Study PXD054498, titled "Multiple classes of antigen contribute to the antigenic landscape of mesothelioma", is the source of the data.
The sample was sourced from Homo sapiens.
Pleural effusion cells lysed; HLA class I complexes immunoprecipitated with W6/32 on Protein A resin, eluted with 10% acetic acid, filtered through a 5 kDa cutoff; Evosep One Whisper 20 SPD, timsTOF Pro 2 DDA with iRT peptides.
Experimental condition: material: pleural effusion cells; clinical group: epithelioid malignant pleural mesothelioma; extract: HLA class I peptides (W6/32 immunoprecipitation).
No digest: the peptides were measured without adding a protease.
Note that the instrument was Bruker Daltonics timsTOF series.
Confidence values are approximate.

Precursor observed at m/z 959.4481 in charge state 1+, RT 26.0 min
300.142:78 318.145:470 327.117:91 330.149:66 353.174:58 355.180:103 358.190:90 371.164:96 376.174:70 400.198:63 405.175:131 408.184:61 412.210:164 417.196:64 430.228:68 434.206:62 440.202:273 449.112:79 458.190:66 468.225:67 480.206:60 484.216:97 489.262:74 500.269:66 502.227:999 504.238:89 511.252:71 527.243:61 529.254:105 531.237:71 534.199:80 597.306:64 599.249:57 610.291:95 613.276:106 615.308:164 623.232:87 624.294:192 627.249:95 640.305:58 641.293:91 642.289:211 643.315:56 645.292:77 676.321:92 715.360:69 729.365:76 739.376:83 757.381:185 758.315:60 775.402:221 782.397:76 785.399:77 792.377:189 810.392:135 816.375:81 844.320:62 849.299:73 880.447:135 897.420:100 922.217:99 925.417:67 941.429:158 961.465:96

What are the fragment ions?
318.15 is y3 | 405.18 is y4 | 502.23 is y5 | 615.31 is y6 | 810.39 is b9 | 484.22 is y5-H2O | 597.31 is y6-H2O | 440.20 is b5-H2O | 624.29 is b7-H2O | 792.38 is b9-H2O | 782.40 is a9 | 941.43 is prec-H2O | 353.17 is int PSPA

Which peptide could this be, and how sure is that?
1. GEASLPSPAM | confident

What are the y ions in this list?
y3, y4, y5 and y6.